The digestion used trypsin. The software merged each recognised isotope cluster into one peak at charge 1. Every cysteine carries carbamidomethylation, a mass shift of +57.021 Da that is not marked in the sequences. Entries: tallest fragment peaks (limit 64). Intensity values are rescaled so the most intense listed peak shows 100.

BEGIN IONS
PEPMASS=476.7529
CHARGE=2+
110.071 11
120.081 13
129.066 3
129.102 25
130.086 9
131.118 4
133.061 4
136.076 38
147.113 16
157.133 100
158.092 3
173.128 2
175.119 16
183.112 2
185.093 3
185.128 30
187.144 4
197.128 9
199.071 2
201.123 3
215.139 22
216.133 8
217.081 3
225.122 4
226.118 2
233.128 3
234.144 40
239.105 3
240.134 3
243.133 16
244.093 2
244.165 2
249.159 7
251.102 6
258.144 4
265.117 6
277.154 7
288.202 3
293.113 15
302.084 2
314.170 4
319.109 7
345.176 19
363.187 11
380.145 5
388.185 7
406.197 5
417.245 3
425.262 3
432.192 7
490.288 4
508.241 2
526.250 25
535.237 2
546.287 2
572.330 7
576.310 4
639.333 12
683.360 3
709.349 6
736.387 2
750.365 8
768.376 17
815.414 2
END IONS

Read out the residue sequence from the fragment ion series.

In neutral form, the 2+ precursor at m/z 476.7529 has a mass of 951.491 Da.

y series, read from the C-terminus, starting from water plus a proton (19.018):
y1 147.113: +128.095 = K
y2 234.144: +87.031 = S
y3 363.187: +129.043 = E
y4 526.250: +163.063 = Y
y5 639.333: +113.083 = L/I
y6 768.376: +129.043 = E
Delta mass, final y ion to intact peptide (MH+): 184.12 = possibly A + L/I (order not shown)

Take a proton (1.007) as the start and read the b series from the N-terminus:
b2 185.128: +184.121 = possibly A + L/I (order not shown)
b3 314.170: +129.042 = E

Result: (184.121 Da)ELYESK, incomplete where a mass is shown. L = Leu or Ile.

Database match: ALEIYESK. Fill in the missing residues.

- AL: calculated 184.121, observed 184.121
The whole peptide comes to 951.491 Da, against 951.491 measured.

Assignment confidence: 0.99
Peak labels: [(129.10, "y1-H2O"), (130.09, "y1-NH3"), (136.08, "immonium Y"), (147.11, "y1"), (157.13, "a2"), (185.13, "b2"), (199.07, "internal ES-H2O"), (215.14, "internal LE-CO"), (216.13, "y2-H2O"), (217.08, "internal ES"), (225.12, "internal LE-H2O"), (234.14, "y2"), (243.13, "internal LE"), (249.16, "internal IY-CO"), (265.12, "internal YE-CO"), (277.15, "internal IY"), (293.11, "internal YE"), (314.17, "b3"), (345.18, "y3-H2O"), (363.19, "y3"), (380.15, "internal YES"), (388.19, "internal EIY-H2O"), (406.20, "internal EIY"), (508.24, "y4-H2O"), (526.25, "y4"), (535.24, "internal EIYE"), (639.33, "y5"), (750.37, "y6-H2O"), (768.38, "y6")]